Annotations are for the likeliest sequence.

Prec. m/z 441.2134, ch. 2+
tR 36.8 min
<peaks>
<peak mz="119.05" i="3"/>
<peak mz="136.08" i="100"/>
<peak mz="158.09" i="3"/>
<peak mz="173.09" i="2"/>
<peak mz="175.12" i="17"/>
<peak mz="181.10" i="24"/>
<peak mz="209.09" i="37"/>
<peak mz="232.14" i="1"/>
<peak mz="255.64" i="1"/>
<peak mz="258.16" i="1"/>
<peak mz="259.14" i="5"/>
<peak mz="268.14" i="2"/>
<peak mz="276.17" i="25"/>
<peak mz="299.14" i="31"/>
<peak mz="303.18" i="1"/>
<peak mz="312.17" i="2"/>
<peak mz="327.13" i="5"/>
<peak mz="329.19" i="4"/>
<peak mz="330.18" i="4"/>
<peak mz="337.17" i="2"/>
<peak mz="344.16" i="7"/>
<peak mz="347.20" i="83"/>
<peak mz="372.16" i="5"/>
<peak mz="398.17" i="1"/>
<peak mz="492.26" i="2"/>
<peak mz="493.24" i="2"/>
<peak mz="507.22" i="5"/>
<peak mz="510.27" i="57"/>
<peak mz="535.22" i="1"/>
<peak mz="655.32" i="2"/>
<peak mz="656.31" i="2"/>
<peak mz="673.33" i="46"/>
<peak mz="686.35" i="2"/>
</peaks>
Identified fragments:
175.12	y1 +R
276.17	y2 +T
347.20	y3 +A
510.27	y4 +Y
255.64	y4 2+
673.33	y5 +Y
337.17	y5 2+
209.09	b2 +(pyro)-QP
372.16	b3 +Y
535.22	b4 +Y
158.09	y1-NH3
258.16	y2-H2O
259.14	y2-NH3
329.19	y3-H2O
330.18	y3-NH3
492.26	y4-H2O
493.24	y4-NH3
655.32	y5-H2O
656.31	y5-NH3
181.10	a2
344.16	a3
507.22	a4
173.09	AT internal
299.14	YY-CO internal
327.13	YY internal
398.17	YYA internal
136.08	Y immonium
Peptide matches:
  (pyro)-QPYYATR (0.99)
Modifications: cyclisation to pyroglutamate on the N-terminus
Molecular formula: C41H56N10O12
Mass error: +4.9 ppm
Cleavages seen: 5 of 6
Protein match: Tyrosine-protein phosphatase non-receptor type 6 (PTPN6, P29350)
Position in protein: 211-217
Species: Homo sapiens
Residues the ladder does not order: Q1-P2

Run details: The sample under study is from Homo sapiens. Proteins were digested with trypsin. Peptide fragmentation: HCD.